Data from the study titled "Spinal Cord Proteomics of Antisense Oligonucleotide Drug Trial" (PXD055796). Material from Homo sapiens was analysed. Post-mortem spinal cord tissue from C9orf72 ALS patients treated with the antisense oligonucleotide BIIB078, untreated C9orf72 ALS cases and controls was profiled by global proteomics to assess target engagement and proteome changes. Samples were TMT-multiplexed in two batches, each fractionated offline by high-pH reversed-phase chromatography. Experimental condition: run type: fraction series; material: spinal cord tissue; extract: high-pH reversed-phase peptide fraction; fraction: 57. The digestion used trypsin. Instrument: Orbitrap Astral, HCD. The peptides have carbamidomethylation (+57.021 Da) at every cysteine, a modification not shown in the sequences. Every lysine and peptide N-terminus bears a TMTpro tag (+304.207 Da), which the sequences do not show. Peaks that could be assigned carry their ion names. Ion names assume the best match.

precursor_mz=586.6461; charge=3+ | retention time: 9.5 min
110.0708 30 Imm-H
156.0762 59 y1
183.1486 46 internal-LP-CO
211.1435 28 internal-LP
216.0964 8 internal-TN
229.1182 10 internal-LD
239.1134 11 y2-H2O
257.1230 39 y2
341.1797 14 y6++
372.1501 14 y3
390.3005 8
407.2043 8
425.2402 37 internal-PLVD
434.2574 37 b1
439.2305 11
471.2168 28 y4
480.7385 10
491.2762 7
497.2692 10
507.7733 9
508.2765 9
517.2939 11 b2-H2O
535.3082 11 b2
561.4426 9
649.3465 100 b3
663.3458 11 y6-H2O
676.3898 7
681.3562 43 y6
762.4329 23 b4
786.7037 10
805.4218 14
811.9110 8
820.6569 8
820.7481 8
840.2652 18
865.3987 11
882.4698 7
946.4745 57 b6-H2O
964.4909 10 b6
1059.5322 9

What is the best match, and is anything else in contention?
ETNLDSLPLVDTH 0.99

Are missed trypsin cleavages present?
Missed sites: 0.

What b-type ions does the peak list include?
b1, b2, b3, b4 and b6.